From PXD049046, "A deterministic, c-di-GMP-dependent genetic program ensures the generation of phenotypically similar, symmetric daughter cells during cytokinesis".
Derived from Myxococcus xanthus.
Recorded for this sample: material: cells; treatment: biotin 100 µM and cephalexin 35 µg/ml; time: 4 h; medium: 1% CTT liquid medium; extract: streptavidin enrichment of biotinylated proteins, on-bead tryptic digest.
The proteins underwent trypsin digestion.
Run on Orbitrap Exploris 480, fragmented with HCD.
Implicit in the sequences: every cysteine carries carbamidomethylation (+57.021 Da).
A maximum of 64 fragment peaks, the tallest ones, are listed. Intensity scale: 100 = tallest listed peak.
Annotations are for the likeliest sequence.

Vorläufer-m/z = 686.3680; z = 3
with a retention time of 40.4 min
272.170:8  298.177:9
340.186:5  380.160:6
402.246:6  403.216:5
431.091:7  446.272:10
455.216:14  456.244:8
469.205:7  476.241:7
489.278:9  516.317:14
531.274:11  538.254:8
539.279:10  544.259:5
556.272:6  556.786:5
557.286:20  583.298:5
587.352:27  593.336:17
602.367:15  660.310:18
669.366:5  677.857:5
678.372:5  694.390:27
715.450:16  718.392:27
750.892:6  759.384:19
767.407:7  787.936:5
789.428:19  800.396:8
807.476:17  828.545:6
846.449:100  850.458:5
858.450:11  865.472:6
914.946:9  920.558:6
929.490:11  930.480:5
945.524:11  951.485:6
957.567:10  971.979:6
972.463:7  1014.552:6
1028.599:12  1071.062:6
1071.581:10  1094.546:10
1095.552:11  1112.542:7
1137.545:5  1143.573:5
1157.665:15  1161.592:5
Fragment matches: 446.27 -> y4 | 593.34 -> y5 +F | 694.39 -> y6 +T | 807.48 -> y7 +L | 920.56 -> y8 +L | 1137.55 -> b11
Ranking:
* DAPVTPELDQALLTFGLTR (high)
Modifications: none
Molecular formula: C92H149N23O30
Calculated monoisotopic mass: 2056.0841 Da
Mass error: -0.9 ppm
Intensity explained: 11%
Cleavages seen: 5 of 18
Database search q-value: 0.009
Protein: Dipeptidyl-peptidase (HNV28_34045, A0A7Y4MV31)
Residues: 422-440
Probably co-isolated: TLEAEILLSAVGR, charge 2, m/z 686.39; its peaks: 402.25 -> y4 | 489.28 -> y5 | 544.26 -> b5 | 602.37 -> y6 | 715.45 -> y7